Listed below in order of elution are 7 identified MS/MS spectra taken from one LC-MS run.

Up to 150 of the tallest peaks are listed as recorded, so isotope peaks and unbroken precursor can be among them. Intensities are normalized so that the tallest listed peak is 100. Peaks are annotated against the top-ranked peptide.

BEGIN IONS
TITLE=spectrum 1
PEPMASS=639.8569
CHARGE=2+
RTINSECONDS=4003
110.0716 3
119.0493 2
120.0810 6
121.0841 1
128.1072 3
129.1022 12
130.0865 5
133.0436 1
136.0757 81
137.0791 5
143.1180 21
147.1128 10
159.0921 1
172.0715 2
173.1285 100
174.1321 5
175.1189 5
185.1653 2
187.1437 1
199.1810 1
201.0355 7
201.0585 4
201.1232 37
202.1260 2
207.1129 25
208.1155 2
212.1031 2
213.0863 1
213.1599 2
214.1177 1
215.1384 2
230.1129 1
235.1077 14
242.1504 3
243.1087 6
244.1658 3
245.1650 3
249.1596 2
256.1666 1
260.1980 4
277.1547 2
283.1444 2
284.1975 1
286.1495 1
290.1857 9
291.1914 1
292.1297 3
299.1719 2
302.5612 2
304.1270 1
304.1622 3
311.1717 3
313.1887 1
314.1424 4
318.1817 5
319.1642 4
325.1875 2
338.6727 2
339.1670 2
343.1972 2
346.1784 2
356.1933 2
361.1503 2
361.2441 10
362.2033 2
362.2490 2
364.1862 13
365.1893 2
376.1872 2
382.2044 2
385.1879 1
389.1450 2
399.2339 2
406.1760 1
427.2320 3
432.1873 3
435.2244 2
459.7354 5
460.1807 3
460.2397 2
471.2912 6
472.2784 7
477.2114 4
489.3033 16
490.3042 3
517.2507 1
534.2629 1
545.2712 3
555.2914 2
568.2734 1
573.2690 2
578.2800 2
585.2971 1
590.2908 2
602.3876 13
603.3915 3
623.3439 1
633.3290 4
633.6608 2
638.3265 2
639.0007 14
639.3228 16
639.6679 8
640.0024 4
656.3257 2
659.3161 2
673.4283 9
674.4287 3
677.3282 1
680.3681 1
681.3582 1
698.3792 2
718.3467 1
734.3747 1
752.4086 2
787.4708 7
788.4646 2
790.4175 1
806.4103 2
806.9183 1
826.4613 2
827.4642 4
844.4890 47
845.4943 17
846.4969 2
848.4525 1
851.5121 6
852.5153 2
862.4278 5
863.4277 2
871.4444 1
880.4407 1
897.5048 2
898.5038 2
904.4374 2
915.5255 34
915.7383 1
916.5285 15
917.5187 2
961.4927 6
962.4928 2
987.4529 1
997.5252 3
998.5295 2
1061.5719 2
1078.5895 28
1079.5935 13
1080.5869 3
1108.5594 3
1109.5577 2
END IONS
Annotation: 147.1128 y(1), 260.1980 y(2), 361.2441 y(3), 489.3033 y(4), 602.3876 y(5), 673.4283 y(6), 787.4708 y(7), 844.4890 y(8), 915.5255 y(9), 1078.5895 y(10), 201.1232 b(2), 364.1862 b(3), 435.2244 b(4), 677.3282 b(7), 790.4175 b(8), 129.1022 y(1)-18, 130.0865 y(1)-17, 471.2912 y(4)-18, 472.2784 y(4)-17, 827.4642 y(8)-17, 898.5038 y(9)-17, 1061.5719 y(10)-17, 346.1784 b(3)-18, 659.3161 b(7)-18, 173.1285 a(2), 172.0715 int. GN, 187.1437 int. TL-28, 207.1129 int. YA-28, 212.1031 int. QT-18, 215.1384 int. TL, 230.1129 int. QT, 235.1077 int. YA, 242.1504 int. IQ, 243.1087 int. AGN, 249.1596 int. IY-28, 277.1547 int. IY, 292.1297 int. YAG, 299.1719 int. NAI, 313.1887 int. AIQ, 325.1875 int. IQT-18, 343.1972 int. IQT, 356.1933 int. GNAI, 427.2320 int. NAIQ, 136.0757 imm Y, 137.0791 imm Y 13C, 174.1321 a(2) 13C, 202.1260 b(2) 13C, 208.1155 int. YA-28 13C, 362.2490 y(3) 13C, 365.1893 b(3) 13C, 490.3042 y(4) 13C, 603.3915 y(5) 13C, 674.4287 y(6) 13C, 845.4943 y(8) 13C, 846.4969 y(8) 13C2, 916.5285 y(9) 13C, 1079.5935 y(10) 13C
Best hit: SIYAGNAIQTLK (99%)
Modifications: none; Matched intensity: 69%; Protein's organism: Tenebrio molitor; Residues whose order the peaks leave open: S1-I2

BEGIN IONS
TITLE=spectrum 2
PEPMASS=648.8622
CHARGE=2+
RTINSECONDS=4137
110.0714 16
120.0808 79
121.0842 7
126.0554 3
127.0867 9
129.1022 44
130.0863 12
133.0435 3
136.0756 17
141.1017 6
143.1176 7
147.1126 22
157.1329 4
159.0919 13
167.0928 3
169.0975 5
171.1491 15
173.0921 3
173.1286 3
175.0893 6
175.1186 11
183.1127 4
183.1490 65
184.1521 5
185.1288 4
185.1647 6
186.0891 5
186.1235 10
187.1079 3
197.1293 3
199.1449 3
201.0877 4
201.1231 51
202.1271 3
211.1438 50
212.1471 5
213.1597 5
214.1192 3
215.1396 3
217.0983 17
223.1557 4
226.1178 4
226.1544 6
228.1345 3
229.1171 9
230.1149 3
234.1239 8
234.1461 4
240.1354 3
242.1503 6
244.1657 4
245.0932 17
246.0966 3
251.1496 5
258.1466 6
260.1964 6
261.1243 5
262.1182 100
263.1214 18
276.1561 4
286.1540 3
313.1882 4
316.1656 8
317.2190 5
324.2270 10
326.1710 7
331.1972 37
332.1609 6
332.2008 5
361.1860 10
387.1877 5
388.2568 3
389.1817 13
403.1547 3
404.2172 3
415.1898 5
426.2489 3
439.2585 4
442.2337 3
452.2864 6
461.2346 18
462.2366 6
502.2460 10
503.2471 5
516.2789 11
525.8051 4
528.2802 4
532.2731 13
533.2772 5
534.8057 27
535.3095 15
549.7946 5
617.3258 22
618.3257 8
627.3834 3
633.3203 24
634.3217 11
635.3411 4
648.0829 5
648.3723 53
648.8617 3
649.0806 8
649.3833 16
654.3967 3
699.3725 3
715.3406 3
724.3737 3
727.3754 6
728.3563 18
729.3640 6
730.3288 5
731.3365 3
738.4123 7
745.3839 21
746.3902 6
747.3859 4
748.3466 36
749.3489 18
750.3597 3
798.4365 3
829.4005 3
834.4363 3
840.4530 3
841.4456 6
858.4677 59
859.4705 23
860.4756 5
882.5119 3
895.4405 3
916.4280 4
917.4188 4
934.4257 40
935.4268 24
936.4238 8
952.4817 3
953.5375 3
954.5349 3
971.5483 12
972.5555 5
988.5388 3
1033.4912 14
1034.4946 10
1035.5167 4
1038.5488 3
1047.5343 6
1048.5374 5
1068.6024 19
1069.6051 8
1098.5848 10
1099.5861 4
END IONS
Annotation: 147.1126 y(1), 234.1461 y(2), 331.1972 y(3), 516.2789 y(5), 617.3258 y(6), 745.3839 y(7), 858.4677 y(8), 971.5483 y(9), 1068.6024 y(10), 534.8057 y(10)^2+, 229.1171 b(2), 326.1710 b(3), 439.2585 b(4), 129.1022 y(1)-18, 130.0863 y(1)-17, 313.1882 y(3)-18, 442.2337 y(4)-17, 727.3754 y(7)-18, 728.3563 y(7)-17, 840.4530 y(8)-18, 841.4456 y(8)-17, 953.5375 y(9)-18, 525.8051 y(10)-18^2+, 201.1231 a(2), 648.8617 parent^2+, 324.2270 int. IPI, 452.2864 int. PIIQ, 202.1271 a(2) 13C, 332.2008 y(3) 13C, 535.3095 y(10)^2+ 13C, 618.3257 y(6) 13C, 729.3640 y(7)-17 13C, 746.3902 y(7) 13C, 859.4705 y(8) 13C, 860.4756 y(8) 13C2, 954.5349 y(9)-18 13C, 972.5555 y(9) 13C, 1069.6051 y(10) 13C
Best hit: DIPIIQTGQPSK (99%)
Modifications: none; Matched intensity: 32%; Protein's organism: Tenebrio molitor; Residues whose order the peaks leave open: D1-I2, G8-Q9
Apparently also in the isolation window: FNVWDTAGQEK/2 at m/z 647.81, with 262.1182 b(2), 276.1561 y(2), 361.1860 b(3), 404.2172 y(3), 461.2346 y(4), 532.2731 y(5), 633.3203 y(6), 748.3466 y(7), 934.4257 y(8), 1033.4912 y(9)

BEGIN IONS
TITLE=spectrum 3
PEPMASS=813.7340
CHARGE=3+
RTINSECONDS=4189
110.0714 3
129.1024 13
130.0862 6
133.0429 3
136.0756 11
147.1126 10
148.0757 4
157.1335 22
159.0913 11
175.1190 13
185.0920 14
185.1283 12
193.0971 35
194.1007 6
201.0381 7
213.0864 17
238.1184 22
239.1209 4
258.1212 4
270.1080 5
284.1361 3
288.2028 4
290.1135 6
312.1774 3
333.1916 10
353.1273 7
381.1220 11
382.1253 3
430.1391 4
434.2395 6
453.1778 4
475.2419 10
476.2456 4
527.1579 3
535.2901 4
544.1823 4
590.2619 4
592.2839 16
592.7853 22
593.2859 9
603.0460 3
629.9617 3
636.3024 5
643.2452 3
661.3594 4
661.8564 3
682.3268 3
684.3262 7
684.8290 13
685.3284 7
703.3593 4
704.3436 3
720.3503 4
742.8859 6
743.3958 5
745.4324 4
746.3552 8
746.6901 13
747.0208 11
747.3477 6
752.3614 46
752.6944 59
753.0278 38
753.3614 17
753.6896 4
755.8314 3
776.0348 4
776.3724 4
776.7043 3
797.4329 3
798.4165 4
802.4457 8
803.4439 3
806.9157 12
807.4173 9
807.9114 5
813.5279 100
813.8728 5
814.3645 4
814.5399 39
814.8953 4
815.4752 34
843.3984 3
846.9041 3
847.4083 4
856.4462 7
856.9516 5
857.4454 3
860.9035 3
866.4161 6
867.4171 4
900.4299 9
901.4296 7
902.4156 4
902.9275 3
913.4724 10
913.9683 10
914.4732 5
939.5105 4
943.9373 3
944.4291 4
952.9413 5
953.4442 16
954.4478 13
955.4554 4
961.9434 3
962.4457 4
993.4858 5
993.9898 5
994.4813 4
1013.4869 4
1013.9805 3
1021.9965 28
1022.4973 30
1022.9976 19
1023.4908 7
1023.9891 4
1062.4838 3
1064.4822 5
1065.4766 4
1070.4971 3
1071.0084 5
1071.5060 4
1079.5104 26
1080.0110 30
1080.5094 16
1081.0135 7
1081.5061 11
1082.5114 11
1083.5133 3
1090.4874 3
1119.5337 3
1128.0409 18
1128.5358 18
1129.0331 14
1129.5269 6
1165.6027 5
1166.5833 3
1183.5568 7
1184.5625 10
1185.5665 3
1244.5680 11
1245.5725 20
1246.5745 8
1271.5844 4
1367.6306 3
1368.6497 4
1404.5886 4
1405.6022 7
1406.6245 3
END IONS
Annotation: 147.1126 y(1), 333.1916 y(2), 434.2395 y(3), 535.2901 y(4), 745.4324 y(6), 802.4457 y(7), 939.5105 y(8), 1165.6027 y(10), 661.3594 y(11)^2+, 742.8859 y(12)^2+, 806.9157 y(13)^2+, 856.4462 y(14)^2+, 913.4724 y(15)^2+, 993.4858 y(16)^2+, 1021.9965 y(17)^2+, 1079.5104 y(18)^2+, 1128.0409 y(19)^2+, 752.3614 y(19)^3+, 776.0348 y(20)^3+, 185.1283 b(2), 129.1024 y(1)-18, 130.0862 y(1)-17, 1013.4869 y(17)-17^2+, 1070.4971 y(18)-18^2+, 1071.0084 y(18)-17^2+, 1119.5337 y(19)-17^2+, 157.1335 a(2), 270.1080 int. PDG, 430.1391 int. PDGC[+57.0215], 544.1823 int. PDGC[+57.0215]N, 110.0714 imm H, 133.0429 imm C(cam), 136.0756 imm Y, 159.0913 imm W, 661.8564 y(11)^2+ 13C, 752.6944 y(19)^3+ 13C, 753.0278 y(19)^3+ 13C2, 753.3614 y(19)^3+ 13C3, 776.3724 y(20)^3+ 13C, 776.7043 y(20)^3+ 13C2, 803.4439 y(7) 13C, 807.4173 y(13)^2+ 13C, 856.9516 y(14)^2+ 13C, 857.4454 y(14)^2+ 13C2, 913.9683 y(15)^2+ 13C, 914.4732 y(15)^2+ 13C2, 993.9898 y(16)^2+ 13C, 1013.9805 y(17)-17^2+ 13C, 1022.4973 y(17)^2+ 13C, 1022.9976 y(17)^2+ 13C2, 1023.4908 y(17)^2+ 13C3, 1071.5060 y(18)-17^2+ 13C, 1080.0110 y(18)^2+ 13C, 1080.5094 y(18)^2+ 13C2, 1081.0135 y(18)^2+ 13C3, 1128.5358 y(19)^2+ 13C, 1129.0331 y(19)^2+ 13C2, 1129.5269 y(19)^2+ 13C3
Best hit: LAPDGC[+57.0215]NVQYRPEHGPLTTWK (99%)
Modifications: carbamidomethylation on C6; Matched intensity: 46%; Protein's organism: Tenebrio molitor; Residues whose order the peaks leave open: P12-E13, P16-L17

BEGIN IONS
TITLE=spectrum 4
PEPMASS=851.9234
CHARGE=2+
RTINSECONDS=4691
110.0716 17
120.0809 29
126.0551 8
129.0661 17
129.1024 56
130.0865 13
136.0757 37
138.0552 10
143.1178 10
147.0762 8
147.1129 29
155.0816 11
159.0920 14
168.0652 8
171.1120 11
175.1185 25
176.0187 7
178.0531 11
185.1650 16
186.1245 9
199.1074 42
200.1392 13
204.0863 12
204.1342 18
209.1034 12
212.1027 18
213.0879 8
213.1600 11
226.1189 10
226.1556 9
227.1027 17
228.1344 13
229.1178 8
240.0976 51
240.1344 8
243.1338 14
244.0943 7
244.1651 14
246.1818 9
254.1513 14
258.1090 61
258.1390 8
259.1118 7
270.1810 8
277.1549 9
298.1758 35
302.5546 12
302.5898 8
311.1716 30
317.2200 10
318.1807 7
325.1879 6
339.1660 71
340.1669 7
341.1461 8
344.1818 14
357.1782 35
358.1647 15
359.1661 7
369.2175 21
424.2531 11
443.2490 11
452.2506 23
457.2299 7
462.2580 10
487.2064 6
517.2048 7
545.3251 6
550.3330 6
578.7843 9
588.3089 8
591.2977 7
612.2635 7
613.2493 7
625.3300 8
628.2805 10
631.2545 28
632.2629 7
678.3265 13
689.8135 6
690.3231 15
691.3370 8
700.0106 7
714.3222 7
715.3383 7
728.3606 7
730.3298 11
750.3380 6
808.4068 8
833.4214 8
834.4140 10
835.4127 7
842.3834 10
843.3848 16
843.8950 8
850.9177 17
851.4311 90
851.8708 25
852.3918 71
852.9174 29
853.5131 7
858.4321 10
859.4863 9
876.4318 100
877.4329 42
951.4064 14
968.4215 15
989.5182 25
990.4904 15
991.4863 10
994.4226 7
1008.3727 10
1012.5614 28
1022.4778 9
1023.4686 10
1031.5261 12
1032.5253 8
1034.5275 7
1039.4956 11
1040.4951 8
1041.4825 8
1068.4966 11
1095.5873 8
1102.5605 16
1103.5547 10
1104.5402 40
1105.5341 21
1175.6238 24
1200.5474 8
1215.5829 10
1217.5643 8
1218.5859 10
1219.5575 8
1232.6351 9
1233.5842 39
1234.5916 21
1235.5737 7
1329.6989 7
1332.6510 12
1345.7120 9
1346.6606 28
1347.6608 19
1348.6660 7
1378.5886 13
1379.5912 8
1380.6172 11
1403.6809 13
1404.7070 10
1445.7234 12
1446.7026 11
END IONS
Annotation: 147.1129 y(1), 246.1818 y(2), 462.2580 y(4), 591.2977 y(5), 678.3265 y(6), 876.4318 y(8), 989.5182 y(9), 1104.5402 y(10), 1233.5842 y(11), 1346.6606 y(12), 1445.7234 y(13), 258.1090 b(2), 357.1782 b(3), 714.3222 b(6), 129.1024 y(1)-18, 130.0865 y(1)-17, 344.1818 y(3)-17, 858.4321 y(8)-18, 1215.5829 y(11)-18, 240.0976 b(2)-18, 339.1660 b(3)-18, 452.2506 b(4)-18, 457.2299 int. VLED, 631.2545 int. PTSETD, 259.1118 b(2) 13C, 340.1669 b(3)-18 13C, 632.2629 int. PTSETD 13C, 877.4329 y(8) 13C, 1105.5341 y(10) 13C, 1234.5916 y(11) 13C, 1347.6608 y(12) 13C, 1348.6660 y(12) 13C2
Best hit: EQVLEDLPTSETDVK (99%)
Modifications: none; Matched intensity: 35%; Protein's organism: Tenebrio molitor; Residues whose order the peaks leave open: E1-Q2, P8-T9, T12-D13

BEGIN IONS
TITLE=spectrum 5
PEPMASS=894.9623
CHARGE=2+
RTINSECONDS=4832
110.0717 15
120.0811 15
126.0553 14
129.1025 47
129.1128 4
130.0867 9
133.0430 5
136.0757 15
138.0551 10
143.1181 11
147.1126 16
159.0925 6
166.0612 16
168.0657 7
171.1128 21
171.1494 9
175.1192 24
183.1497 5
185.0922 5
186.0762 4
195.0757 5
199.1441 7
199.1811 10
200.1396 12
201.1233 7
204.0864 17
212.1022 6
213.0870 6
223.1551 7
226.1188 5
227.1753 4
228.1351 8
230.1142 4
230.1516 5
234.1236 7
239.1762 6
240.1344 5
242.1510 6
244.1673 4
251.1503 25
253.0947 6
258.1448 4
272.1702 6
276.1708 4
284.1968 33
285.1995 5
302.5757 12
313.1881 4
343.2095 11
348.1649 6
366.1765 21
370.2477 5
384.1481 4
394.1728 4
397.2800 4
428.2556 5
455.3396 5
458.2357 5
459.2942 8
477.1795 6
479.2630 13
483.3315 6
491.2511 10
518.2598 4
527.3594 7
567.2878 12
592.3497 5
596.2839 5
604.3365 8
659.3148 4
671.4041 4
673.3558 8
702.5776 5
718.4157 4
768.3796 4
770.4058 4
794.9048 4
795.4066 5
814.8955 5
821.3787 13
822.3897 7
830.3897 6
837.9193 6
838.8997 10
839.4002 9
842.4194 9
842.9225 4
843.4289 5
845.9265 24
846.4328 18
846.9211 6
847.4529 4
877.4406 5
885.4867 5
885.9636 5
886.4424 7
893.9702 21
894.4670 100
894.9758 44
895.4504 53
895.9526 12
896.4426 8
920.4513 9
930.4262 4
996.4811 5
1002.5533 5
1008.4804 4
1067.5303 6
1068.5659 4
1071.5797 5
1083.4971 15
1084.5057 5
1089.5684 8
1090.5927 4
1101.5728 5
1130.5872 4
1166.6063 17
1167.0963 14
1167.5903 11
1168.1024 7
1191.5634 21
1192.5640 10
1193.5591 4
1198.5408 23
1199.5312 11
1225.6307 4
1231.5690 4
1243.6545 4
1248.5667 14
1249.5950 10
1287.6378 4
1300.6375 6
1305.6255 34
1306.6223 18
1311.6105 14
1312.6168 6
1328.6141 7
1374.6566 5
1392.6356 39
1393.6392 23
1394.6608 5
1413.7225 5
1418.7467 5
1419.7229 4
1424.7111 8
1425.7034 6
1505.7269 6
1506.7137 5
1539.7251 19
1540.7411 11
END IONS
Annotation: 175.1192 y(1), 272.1702 y(2), 343.2095 y(3), 458.2357 y(4), 821.3787 y(7), 920.4513 y(8), 1191.5634 y(11), 596.2839 y(11)^2+, 1392.6356 y(14), 1505.7269 y(15), 171.1128 b(2), 284.1968 b(3), 397.2800 b(4), 1231.5690 y(12)-17, 143.1181 a(2), 885.9636 parent-18^2+, 886.4424 parent-17^2+, 212.1022 int. GGP, 240.1344 int. ISG-18, 258.1448 int. ISG, 129.1128 imm R, 136.0757 imm Y, 285.1995 b(3) 13C, 1192.5640 y(11) 13C, 1193.5591 y(11) 13C2, 1393.6392 y(14) 13C
Best hit: AVIISGGPSSVYAEDAPR (99%)
Modifications: none; Matched intensity: 20%; Protein's organism: Tenebrio molitor; Residues whose order the peaks leave open: A1-V2, S5-G7, P8-S10, Y12-E14

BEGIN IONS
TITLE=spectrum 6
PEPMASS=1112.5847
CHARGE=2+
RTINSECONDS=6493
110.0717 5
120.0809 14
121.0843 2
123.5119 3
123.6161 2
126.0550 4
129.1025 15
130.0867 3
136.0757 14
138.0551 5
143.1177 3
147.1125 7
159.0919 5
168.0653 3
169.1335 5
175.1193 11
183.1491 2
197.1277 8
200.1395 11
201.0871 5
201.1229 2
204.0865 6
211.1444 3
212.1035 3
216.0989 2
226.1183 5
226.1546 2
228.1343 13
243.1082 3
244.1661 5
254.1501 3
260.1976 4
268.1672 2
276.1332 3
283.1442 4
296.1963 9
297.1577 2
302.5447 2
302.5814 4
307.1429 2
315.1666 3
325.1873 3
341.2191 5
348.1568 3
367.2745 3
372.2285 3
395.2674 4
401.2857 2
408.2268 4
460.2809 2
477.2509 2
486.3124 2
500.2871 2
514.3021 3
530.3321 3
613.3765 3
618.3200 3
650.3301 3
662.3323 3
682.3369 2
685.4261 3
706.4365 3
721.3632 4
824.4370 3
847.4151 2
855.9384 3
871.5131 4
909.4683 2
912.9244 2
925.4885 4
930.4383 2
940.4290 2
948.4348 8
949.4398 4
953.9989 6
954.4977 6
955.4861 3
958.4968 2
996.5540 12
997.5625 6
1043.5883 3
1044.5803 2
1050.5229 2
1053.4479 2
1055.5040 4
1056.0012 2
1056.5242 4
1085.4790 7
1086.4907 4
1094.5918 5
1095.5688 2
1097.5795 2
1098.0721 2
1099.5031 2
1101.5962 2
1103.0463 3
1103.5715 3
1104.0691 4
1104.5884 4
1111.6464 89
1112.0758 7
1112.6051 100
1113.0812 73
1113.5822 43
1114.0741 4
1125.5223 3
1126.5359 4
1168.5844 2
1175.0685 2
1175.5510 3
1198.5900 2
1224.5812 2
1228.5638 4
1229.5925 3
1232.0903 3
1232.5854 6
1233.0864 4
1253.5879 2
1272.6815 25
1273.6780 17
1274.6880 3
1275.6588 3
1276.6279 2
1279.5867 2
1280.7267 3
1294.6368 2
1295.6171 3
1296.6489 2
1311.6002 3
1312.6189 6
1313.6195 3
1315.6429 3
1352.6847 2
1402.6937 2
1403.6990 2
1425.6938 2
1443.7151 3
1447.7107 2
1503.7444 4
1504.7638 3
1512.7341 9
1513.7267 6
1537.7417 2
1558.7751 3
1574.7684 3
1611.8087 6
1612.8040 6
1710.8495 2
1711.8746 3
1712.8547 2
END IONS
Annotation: 147.1125 y(1), 260.1976 y(2), 460.2809 y(4), 662.3323 y(6), 948.4348 y(9), 1085.4790 y(10), 1198.5900 y(11), 1312.6189 y(12), 1425.6938 y(13), 1512.7341 y(14), 1611.8087 y(15), 1710.8495 y(16), 855.9384 y(16)^2+, 953.9989 y(18)^2+, 514.3021 b(5), 613.3765 b(6), 129.1025 y(1)-18, 130.0867 y(1)-17, 847.4151 y(16)-17^2+, 909.4683 b(18)-18^2+, 486.3124 a(5), 1103.5715 parent-18^2+, 268.1672 int. GLP, 296.1963 int. PVV, 297.1577 int. SIN-18, 315.1666 int. SIN, 341.2191 int. INL, 395.2674 int. PVVV, 110.0717 imm H, 120.0809 imm F, 121.0843 imm F 13C, 949.4398 y(9) 13C, 954.4977 y(18)^2+ 13C, 1086.4907 y(10) 13C, 1104.0691 parent-18^2+ 13C, 1313.6195 y(12) 13C, 1513.7267 y(14) 13C, 1612.8040 y(15) 13C
Best hit: FGLPVVVSINLHGNDSDAELK (99%)
Modifications: none; Matched intensity: 20%; Protein's organism: Tenebrio molitor; Residues whose order the peaks leave open: F1-L3, P4-V5, G13-D15, S16-D17, A18-E19

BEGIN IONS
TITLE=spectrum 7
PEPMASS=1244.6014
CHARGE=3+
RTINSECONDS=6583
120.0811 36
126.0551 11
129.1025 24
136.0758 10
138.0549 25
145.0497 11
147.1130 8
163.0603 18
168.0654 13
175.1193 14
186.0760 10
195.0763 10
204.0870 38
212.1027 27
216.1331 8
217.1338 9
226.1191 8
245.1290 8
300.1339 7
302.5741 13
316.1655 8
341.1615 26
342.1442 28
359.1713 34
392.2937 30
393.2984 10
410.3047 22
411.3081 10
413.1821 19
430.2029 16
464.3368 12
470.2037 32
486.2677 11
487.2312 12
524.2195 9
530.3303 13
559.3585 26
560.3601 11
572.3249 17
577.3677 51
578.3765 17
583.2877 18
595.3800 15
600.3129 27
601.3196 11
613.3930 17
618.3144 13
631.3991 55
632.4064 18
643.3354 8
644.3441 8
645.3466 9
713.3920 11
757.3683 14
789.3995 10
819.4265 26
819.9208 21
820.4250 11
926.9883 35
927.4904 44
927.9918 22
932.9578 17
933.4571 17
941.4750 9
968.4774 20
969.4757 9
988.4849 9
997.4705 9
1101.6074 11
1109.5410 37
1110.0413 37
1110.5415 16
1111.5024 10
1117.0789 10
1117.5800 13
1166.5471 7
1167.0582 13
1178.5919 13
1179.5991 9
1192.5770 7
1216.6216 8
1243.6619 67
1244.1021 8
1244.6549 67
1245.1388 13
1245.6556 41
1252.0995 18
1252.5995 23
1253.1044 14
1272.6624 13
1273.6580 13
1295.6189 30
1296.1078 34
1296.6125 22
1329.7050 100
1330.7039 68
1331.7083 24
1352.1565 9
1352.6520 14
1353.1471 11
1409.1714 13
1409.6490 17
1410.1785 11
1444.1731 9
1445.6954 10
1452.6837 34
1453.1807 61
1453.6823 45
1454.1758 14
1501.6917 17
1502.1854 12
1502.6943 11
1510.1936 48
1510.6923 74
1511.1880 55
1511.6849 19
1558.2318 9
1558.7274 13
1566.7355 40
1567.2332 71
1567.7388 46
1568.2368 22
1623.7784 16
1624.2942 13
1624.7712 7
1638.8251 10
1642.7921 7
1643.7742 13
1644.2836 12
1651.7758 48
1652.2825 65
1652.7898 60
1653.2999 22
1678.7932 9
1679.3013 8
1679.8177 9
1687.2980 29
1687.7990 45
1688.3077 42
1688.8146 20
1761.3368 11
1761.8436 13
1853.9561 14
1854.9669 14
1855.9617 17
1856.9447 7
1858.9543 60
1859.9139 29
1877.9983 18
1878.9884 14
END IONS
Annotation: 175.1193 y(1), 757.3683 y(7), 968.4774 y(9), 1178.5919 y(11), 789.3995 y(14)^2+, 932.9578 y(17)^2+, 1109.5410 y(20)^2+, 1166.5471 y(21)^2+, 1252.0995 y(23)^2+, 1295.6189 y(24)^2+, 1352.1565 y(25)^2+, 1409.1714 y(26)^2+, 1452.6837 y(27)^2+, 1510.1936 y(28)^2+, 1566.7355 y(29)^2+, 1651.7758 y(31)^2+, 1687.2980 y(32)^2+, 212.1027 b(2), 359.1713 b(3), 430.2029 b(4), 487.2312 b(5), 600.3129 b(6), 713.3920 b(7), 988.4849 y(18)-17^2+, 1444.1731 y(27)-17^2+, 1501.6917 y(28)-17^2+, 1558.2318 y(29)-17^2+, 1642.7921 y(31)-18^2+, 1678.7932 y(32)-17^2+, 195.0763 b(2)-17, 341.1615 b(3)-18, 342.1442 b(3)-17, 413.1821 b(4)-17, 470.2037 b(5)-17, 583.2877 b(6)-17, 217.1338 int. PF-28, 226.1191 int. PQ, 245.1290 int. PF, 316.1655 int. PFA, 486.2677 int. PFAGL, 120.0811 imm F, 601.3196 b(6) 13C, 933.4571 y(17)^2+ 13C, 969.4757 y(9) 13C, 1110.0413 y(20)^2+ 13C, 1110.5415 y(20)^2+ 13C2, 1167.0582 y(21)^2+ 13C, 1179.5991 y(11) 13C, 1252.5995 y(23)^2+ 13C, 1253.1044 y(23)^2+ 13C2, 1352.6520 y(25)^2+ 13C, 1353.1471 y(25)^2+ 13C2, 1453.1807 y(27)^2+ 13C, 1453.6823 y(27)^2+ 13C2, 1454.1758 y(27)^2+ 13C3, 1502.1854 y(28)-17^2+ 13C, 1502.6943 y(28)-17^2+ 13C2, 1510.6923 y(28)^2+ 13C, 1511.1880 y(28)^2+ 13C2, 1511.6849 y(28)^2+ 13C3, 1558.7274 y(29)-17^2+ 13C, 1567.2332 y(29)^2+ 13C, 1567.7388 y(29)^2+ 13C2, 1568.2368 y(29)^2+ 13C3, 1652.2825 y(31)^2+ 13C, 1652.7898 y(31)^2+ 13C2, 1653.2999 y(31)^2+ 13C3, 1679.3013 y(32)-17^2+ 13C, 1687.7990 y(32)^2+ 13C, 1688.3077 y(32)^2+ 13C2, 1688.8146 y(32)^2+ 13C3
Best hit: NPFAGLIDSNLSGNNPQQGTENREPLPNPWGGGQR (99%)
Modifications: none; Matched intensity: 51%; Protein's organism: Tenebrio molitor; Residues whose order the peaks leave open: N1-P2, G13-N14, P16-Q18, G19-E21, N22-E24, P25-L26, P27-N28, P29-Q34

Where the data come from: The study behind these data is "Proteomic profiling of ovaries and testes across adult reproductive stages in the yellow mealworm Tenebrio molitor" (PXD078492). Sampled organism(s): Tenebrio molitor. Gonad proteins digested to peptides; EASY-nLC 1200 with C18 trap and 15 cm analytical column, 120-min gradient, Q Exactive HF, data-dependent acquisition. Conditions of this sample: material: ovary; time: 1 days post-eclosion. Proteins were digested with trypsin. MS/MS on Q Exactive HF, fragmentation by HCD.